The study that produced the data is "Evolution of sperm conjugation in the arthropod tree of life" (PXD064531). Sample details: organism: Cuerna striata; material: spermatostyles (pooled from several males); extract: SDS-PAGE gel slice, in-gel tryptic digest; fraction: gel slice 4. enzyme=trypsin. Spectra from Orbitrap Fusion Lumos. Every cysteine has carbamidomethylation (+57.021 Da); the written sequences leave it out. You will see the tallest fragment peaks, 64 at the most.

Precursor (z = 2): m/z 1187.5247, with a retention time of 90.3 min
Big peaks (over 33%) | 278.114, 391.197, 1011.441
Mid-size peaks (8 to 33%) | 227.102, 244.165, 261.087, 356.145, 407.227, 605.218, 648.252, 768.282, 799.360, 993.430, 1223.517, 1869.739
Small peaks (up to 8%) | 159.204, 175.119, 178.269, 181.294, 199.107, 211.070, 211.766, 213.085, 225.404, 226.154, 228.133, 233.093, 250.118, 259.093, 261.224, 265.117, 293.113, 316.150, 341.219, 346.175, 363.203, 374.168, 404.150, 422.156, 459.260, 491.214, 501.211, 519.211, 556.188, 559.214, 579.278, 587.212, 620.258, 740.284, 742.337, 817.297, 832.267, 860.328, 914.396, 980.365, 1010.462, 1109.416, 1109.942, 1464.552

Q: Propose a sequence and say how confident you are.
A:
1) YNLLPEEYEPDPN(+0.98)GYGDYPK [very strong]

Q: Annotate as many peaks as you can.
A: 244.165 y2+ | 407.227 y3+ | 579.278 y5+ | 742.337 y6+ | 799.360 y7+ | 914.396 y8+ | 1011.441 y9+ | 1223.517 y11+ | 278.114 b2+ | 391.197 b3+ | 226.154 y2-H2O+ | 993.430 y9-H2O+ | 261.087 b2-NH3+ | 374.168 b3-NH3+ | 250.118 a2+ | 363.203 a3+ | 199.107 internal PE-CO | 213.085 internal PD | 227.102 internal PE | 228.133 internal NL | 259.093 internal EE | 265.117 internal EY-CO | 293.113 internal EY | 341.219 internal NLL | 356.145 internal PEE | 422.156 internal EEY | 519.211 internal PEEY | 605.218 internal PN(+0.98)GYGD | 648.252 internal PEEYE

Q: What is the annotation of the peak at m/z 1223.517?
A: The m/z 1223.517 peak is y11+, meaning the last 11 residues (PDPNGYGDYPK), charge 1+.

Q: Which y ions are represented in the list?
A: y2, y3, y5, y6, y7, y8, y9 and y11.